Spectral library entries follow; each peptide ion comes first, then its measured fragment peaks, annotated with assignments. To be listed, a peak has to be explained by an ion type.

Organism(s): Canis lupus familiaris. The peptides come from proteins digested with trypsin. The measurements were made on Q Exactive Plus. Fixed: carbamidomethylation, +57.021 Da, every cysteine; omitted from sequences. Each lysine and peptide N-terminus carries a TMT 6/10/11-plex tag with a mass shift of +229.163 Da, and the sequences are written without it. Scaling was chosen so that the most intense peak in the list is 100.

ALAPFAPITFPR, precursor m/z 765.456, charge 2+
120.081 24 Imm-F
175.119 9 y1
183.149 11 internal PI-CO
211.144 8 internal PI
217.133 7 internal PF-CO
230.170 100 whole tag
245.129 8 internal PF
255.145 34 y2-NH3
272.171 17 y2
273.212 31 a1
294.181 15 internal PIT-H2O
301.207 70 b1
312.192 10 internal PIT
316.165 12 internal APF
386.297 19 a2
402.214 6 y3-NH3
414.291 66 b2
457.335 9 a3
485.329 63 b3
729.449 14 b5
730.430 14 y6
800.487 32 b6
1045.583 57 y9
1116.620 25 y10
1229.705 18 y11
Probability: 0.99